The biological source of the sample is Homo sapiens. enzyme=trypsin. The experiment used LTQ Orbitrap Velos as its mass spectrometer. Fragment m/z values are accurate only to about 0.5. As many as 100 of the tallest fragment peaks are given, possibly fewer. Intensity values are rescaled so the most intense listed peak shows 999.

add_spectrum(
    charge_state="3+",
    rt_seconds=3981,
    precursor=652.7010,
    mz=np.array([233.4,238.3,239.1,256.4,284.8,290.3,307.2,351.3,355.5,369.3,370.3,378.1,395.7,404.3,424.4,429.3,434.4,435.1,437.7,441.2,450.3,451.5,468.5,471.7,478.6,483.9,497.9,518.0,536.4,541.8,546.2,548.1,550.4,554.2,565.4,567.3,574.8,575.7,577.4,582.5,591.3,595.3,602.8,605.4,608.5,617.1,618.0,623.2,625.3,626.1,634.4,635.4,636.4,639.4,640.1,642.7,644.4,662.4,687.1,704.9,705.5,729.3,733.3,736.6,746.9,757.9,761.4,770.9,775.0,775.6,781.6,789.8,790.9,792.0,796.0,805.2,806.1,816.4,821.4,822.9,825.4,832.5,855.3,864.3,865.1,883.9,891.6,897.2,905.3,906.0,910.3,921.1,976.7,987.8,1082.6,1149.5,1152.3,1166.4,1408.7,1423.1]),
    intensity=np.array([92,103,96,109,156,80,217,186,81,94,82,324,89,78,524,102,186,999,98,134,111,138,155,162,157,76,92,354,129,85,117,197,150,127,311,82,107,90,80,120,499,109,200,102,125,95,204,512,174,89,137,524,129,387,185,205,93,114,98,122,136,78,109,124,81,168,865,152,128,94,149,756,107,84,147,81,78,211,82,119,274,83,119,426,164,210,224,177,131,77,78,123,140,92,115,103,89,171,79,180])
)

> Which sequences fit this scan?
AKLQPIALSC[+57.0215]VLNIGAC[+57.0215]K - 0.99

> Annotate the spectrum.
- y4, 435.1
- b14^2, 761.4
- b15^2, 789.8
- b11^2, 591.3
- b12-H2O^2 or b12-NH3^2, 639.4
- y9^2, 518.0
- y3, 378.1
- b16^2, 825.4
- y2, 307.2
- y11^2, 618.0
- y5, 548.1
- b6-NH3, 634.4
- b4, 441.2
- b13^2, 704.9
- b10, 1082.6
- y6, 662.4
- b10^2, 541.8
- b13, 1408.7

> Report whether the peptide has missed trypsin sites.
n = 1; after K2.